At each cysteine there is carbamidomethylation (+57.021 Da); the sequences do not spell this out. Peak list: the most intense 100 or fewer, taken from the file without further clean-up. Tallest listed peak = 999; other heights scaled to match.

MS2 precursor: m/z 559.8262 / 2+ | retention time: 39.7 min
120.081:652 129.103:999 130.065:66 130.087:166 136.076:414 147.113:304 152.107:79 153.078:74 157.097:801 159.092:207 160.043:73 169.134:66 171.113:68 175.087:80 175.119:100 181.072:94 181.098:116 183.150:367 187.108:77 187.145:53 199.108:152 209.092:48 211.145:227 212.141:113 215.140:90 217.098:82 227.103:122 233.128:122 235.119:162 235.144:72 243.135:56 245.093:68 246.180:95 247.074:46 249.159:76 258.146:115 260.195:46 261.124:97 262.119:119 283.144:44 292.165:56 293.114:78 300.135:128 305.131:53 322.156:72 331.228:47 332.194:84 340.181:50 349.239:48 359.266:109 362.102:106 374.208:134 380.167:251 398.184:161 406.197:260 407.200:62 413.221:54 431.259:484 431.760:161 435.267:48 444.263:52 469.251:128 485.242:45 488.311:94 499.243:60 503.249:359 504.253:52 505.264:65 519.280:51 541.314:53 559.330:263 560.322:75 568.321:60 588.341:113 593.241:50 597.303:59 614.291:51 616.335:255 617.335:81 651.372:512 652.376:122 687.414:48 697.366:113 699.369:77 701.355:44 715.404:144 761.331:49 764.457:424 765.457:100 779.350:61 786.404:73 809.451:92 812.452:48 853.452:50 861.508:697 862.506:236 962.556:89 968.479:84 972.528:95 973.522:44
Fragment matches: 147.113 is y(1) +K, 246.180 is y(2) +V, 359.266 is y(3) +L, 488.311 is y(4) +E, 651.372 is y(5) +Y, 764.457 is y(6) +L, 861.508 is y(7) +P, 431.259 is y(7)++, 962.556 is y(8) +T, 157.097 is b(1) +(carb)-L, 258.146 is b(2) +T, 130.087 is y(1)-NH3, 129.103 is a(1), 171.113 is internal TP-CO, 181.098 is internal TP-H2O, 183.150 is internal PL-CO, 199.108 is internal TP, 211.145 is internal PL, 215.140 is internal EL-CO, 243.135 is internal EL, 293.114 is internal YE, 374.208 is internal PLY, 406.197 is internal LYE, 503.249 is internal PLYE, 505.264 is internal YELV, 519.280 is internal LYEL, 616.335 is internal PLYEL, 715.404 is internal PLYELV, 136.076 is immonium Y, 407.200 is internal LYE isotope, 431.760 is y(7)++ isotope, 504.253 is internal PLYE isotope, 617.335 is internal PLYEL isotope, 652.376 is y(5) isotope, 765.457 is y(6) isotope, 862.506 is y(7) isotope
Likeliest peptide: (carb)-LTPLYELVK [probable, 90%]
Elemental formula: C53H87N11O15
Theoretical neutral mass: 1117.6383 Da
Precursor mass error: -0.4 ppm
Explained intensity: 59%
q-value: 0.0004
Species: Homo sapiens
Precursor neutral mass: 1117.638 Da
Order not fixed by the main ion series: none

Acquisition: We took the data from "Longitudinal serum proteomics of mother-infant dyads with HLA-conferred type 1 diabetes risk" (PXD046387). This sample is of Homo sapiens origin. Sample details: material: cord blood serum; clinical group: HLA-conferred type 1 diabetes risk; time: birth. Digest: trypsin. Note that the data were acquired on Q Exactive HF with HCD fragmentation.